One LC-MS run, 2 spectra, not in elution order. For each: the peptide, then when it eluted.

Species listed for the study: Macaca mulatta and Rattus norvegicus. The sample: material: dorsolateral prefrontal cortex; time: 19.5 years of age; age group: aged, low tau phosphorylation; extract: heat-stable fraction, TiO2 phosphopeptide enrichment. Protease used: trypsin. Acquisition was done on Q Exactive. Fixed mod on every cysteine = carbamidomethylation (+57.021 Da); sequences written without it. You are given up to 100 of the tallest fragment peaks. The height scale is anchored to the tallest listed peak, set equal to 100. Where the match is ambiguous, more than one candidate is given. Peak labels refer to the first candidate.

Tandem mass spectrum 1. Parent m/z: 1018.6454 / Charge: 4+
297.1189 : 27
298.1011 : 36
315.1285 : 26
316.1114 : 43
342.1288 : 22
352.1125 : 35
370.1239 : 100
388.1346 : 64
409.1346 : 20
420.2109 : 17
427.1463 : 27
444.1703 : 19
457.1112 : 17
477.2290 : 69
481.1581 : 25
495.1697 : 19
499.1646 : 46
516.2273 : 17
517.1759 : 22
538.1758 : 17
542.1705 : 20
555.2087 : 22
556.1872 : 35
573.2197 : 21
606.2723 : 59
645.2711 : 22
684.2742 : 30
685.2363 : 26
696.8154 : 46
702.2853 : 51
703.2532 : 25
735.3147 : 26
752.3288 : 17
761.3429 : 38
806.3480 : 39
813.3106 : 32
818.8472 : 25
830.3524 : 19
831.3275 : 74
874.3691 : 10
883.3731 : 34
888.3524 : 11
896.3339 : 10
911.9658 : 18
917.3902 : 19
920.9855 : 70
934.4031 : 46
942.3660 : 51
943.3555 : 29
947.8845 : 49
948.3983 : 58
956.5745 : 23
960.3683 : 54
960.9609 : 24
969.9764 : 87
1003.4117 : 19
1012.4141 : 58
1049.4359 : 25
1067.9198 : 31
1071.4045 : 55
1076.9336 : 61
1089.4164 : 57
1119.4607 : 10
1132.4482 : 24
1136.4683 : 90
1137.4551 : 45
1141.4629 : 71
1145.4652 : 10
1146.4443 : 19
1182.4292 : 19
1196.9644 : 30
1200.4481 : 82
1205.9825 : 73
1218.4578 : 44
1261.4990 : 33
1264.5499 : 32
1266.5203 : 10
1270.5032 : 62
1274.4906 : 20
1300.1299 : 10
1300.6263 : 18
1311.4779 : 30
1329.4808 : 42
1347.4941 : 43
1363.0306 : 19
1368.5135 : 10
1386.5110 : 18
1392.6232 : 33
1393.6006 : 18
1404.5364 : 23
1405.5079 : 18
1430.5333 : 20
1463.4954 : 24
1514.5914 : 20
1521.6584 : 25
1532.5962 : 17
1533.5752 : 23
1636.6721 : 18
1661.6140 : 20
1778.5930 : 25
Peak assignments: 420.2109 y4+, 477.2290 y5+ +G, 606.2723 y6+ +E, 735.3147 y7+ +E, 806.3480 y8+ +A, 934.4031 y9+ +Q, 1049.4359 y10+ +D, 1136.4683 y11+ +S, 1264.5499 y12+ +K, 1392.6232 y14+ +GA, 696.8154 y14++, 1521.6584 y15+ +E, 761.3429 y15++, 1636.6721 y16+ +D, 818.8472 y16++, 883.3731 y17++ +E, 947.8845 y18++ +E, 1012.4141 y19++ +E, 1076.9336 y20++ +E, 1141.4629 y21++ +E, 1205.9825 y22++ +E, 1270.5032 y23++ +E, 1363.0306 y25++ +GQ, 388.1346 b3+ +EEE, 517.1759 b4+ +E, 703.2532 b6+ +GE, 831.3275 b7+ +K, 960.3683 b8+ +E, 1089.4164 b9+ +E, 1218.4578 b10+ +E, 1347.4941 b11+ +E, 1404.5364 b12+ +G, 1532.5962 b13+ +Q, 1661.6140 b14+ +E, 917.3902 y9-NH3+, 516.2273 y10-H2O++, 1119.4607 y11-NH3+, 752.3288 y15-H2O++, 874.3691 y17-H2O++, 1003.4117 y19-H2O++, 1067.9198 y20-H2O++, 1132.4482 y21-H2O++, 1196.9644 y22-H2O++, 1261.4990 y23-H2O++, 370.1239 b3-H2O+, 499.1646 b4-H2O+, 556.1872 b5-H2O+, 685.2363 b6-H2O+, 813.3106 b7-H2O+, 942.3660 b8-H2O+, 943.3555 b8-NH3+, 1071.4045 b9-H2O+, 1200.4481 b10-H2O+, 1329.4808 b11-H2O+, 1386.5110 b12-H2O+, 1514.5914 b13-H2O+, 297.1189 internal EGQ-H2O, 298.1011 internal EEG-H2O, 315.1285 internal EGQ, 316.1114 internal EEG, 444.1703 internal EEGQ
Sequence: EEEEGEKEEEEGQEEEEEEEDEGAKSDQAEEGGSEK (prob. 0.99)
RT (min): 67.7

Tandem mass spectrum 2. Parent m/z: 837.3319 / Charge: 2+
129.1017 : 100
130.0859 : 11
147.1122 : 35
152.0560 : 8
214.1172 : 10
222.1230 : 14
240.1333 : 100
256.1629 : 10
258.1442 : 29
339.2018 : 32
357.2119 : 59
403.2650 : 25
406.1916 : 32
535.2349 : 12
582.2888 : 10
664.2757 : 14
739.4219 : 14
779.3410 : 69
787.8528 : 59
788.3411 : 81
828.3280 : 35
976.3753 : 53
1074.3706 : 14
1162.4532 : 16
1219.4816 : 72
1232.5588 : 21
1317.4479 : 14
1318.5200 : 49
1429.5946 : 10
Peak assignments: 147.1122 y1+ +K, 406.1916 y4+ +GSD, 535.2349 y5+ +E, 664.2757 y6+ +E, 1317.4479 y13+, 258.1442 b2+ +EK, 357.2119 b3+ +V, 129.1017 y1-H2O+, 130.0859 y1-NH3+, 976.3753 y10-H3PO4+, 1162.4532 y12-H3PO4+, 240.1333 b2-H2O+, 339.2018 b3-H2O+, 582.2888 b6-H2O+, 788.3411 precursor-H3PO4++, 828.3280 precursor-H2O++, 214.1172 internal VGG
Sequence: EKVGGEGGS[+79.9663]EEEGSDK (prob. 0.99)
RT (min): 26.4